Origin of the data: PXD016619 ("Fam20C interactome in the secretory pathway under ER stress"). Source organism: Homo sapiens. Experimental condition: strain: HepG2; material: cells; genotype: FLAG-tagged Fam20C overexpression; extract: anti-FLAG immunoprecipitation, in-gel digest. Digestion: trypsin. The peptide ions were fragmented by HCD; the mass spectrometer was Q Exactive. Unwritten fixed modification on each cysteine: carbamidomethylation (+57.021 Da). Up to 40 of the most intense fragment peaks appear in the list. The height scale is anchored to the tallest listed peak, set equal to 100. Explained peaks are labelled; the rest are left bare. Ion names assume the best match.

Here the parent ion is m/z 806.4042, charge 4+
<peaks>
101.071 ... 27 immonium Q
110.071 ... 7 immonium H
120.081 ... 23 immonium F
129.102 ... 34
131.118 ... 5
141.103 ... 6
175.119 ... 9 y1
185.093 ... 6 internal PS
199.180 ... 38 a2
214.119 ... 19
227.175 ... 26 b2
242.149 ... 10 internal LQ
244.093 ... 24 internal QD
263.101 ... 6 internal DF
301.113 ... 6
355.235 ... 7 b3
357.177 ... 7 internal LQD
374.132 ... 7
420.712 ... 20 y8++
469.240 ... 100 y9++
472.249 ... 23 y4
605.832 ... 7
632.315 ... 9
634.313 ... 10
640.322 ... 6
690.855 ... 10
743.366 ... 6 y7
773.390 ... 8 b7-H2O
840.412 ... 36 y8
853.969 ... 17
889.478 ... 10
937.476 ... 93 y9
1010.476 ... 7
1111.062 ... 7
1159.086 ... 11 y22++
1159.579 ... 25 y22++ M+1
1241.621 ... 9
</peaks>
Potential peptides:
  ILQDFSSDPSSNLSSHSLEKLPPAAEPAER, probability 90%
Molecular formula: C139H220N38O50; Monoisotopic mass: 3221.5841 Da; Precursor error: +1.1 ppm; Bonds covered: 8 of 29; From protein: Extracellular serine/threonine protein kinase FAM20C (FAM20C, Q8IXL6); Protein positions: 90-119